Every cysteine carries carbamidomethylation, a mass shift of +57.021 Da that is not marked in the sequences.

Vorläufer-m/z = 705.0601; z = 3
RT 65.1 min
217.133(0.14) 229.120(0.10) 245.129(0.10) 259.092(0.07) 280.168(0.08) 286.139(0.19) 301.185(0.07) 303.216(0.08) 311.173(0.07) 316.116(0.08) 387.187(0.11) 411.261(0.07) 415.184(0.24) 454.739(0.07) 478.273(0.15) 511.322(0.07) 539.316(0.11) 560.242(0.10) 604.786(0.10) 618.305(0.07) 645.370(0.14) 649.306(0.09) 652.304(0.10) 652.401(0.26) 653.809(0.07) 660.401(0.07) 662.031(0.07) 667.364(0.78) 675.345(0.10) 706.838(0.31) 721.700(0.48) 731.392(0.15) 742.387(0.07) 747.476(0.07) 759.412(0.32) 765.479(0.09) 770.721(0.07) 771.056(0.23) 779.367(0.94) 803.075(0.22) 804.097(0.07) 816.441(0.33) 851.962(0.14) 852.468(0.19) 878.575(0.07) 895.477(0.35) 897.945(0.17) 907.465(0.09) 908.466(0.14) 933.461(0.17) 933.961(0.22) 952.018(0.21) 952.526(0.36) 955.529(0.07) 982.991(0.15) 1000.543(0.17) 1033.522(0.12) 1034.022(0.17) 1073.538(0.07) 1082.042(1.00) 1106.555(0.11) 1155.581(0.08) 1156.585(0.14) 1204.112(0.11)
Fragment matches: y_7 = 779.37, y_8 +K = 907.47, y_10 +AQ = 1106.56, y_11++ +E = 618.31, y_13++ +LL = 731.39, y_15++ +GL = 816.44, y_16++ +A = 851.96, y_17++ +S = 895.48, y_18++ +L = 952.02, y_19++ +P = 1000.54, y_19+++ = 667.36, b_4 = 411.26, b_6 +AG = 539.32, b_7 +L = 652.40, b_8 +L = 765.48, b_9 +L = 878.58, b_8-H2O = 747.48, a_6 = 511.32, y_16++ iso1 = 852.47, y_18++ iso1 = 952.53
Suggested sequence: IPLSAGLLLEAQKPGTYGER [high]
Mods: none
Chemical formula: C95H157N25O29
Precursor mass error: +0.3 ppm
Matched intensity: 41%
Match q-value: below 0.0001
Protein match: Countin-like protein (XAT740_LOCUS1917, A0A813RAZ1)
Position in protein: 180-199
Neutral mass: 2112.158 Da

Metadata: The sample comes from Adineta vaga. Recorded for this sample: material: whole animal soluble protein extract. enzyme=trypsin. The instrument in this experiment was timsTOF Pro.